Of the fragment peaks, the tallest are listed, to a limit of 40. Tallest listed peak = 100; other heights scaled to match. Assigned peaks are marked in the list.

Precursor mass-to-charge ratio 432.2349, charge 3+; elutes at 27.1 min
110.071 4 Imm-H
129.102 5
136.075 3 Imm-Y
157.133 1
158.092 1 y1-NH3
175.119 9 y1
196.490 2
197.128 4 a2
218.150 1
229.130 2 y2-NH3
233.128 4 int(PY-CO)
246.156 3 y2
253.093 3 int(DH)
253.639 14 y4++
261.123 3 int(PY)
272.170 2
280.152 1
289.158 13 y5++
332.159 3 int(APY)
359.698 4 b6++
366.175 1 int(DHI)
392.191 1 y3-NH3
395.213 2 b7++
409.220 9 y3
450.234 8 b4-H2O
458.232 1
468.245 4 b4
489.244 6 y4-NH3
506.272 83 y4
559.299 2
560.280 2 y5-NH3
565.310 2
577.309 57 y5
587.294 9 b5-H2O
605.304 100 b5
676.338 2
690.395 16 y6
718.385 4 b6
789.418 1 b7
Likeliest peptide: [-17.0265]-QIKDHIAPYAR (prob. 99%)
Formula: C59H91N17O16
Calculated mass: 1293.6830 Da
Precursor error: -0.1 ppm
Organism: Sordaria macrospora

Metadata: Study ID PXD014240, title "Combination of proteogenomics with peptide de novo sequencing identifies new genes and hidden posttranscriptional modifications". Sample species: Sordaria macrospora. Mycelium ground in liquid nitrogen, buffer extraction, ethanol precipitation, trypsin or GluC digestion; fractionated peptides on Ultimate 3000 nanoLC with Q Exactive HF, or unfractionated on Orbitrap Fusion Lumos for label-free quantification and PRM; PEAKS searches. The sample: strain: R19027 (wild type); genotype: wild type; genome: PRJNA391581; material: mycelium; time: 7 days; medium: BMM liquid medium; method: trypsin digestion, pH 8. Digestion was done with trypsin.